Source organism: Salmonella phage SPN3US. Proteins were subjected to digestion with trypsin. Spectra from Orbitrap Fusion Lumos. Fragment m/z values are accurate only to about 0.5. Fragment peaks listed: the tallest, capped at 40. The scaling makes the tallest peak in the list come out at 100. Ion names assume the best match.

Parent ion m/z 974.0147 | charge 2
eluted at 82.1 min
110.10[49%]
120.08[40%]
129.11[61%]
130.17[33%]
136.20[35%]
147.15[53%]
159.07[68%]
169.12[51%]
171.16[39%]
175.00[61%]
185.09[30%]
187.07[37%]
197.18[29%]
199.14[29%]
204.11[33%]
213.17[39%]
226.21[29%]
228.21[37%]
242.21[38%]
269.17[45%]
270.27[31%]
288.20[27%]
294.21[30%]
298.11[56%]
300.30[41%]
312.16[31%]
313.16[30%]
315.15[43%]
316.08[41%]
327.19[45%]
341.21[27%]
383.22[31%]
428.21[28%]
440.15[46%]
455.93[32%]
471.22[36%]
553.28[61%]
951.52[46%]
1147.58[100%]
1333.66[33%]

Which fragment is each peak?
110.10 is immonium H | 159.07 is immonium W | 171.16 is b2 | 175.00 is y1 | 294.21 is y2-H2O | 300.30 is b3 | 312.16 is y2 | 440.15 is y3 | 553.28 is y4 | 951.52 is y7 | 1147.58 is y9 | 1333.66 is y11

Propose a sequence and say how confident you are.
IGEWQGEPVWLVLQHR (0.99)

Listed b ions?
b2 and b3.